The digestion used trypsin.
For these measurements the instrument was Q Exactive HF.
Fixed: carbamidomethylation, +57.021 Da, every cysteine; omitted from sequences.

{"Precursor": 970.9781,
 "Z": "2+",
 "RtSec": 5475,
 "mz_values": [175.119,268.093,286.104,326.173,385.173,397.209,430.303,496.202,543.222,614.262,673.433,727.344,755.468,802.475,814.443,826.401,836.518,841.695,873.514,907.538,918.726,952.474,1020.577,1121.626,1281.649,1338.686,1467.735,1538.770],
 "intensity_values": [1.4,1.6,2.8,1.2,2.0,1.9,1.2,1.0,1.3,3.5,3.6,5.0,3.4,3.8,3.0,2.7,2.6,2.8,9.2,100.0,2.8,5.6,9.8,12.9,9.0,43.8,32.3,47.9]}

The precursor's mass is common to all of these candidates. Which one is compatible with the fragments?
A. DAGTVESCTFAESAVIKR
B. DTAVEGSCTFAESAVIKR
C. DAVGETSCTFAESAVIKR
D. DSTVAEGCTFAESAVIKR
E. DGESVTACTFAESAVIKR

(D)

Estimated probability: 0.99
Fragment matches:
| m/z | ion |
|---|---|
| 175.119 | y1 |
| 673.433 | y6 |
| 802.475 | y7 |
| 873.514 | y8 |
| 1020.577 | y9 |
| 1121.626 | y10 |
| 1281.649 | y11 |
| 1338.686 | y12 |
| 1467.735 | y13 |
| 1538.770 | y14 |
| 286.104 | b3-H2O |
| 385.173 | b4-H2O |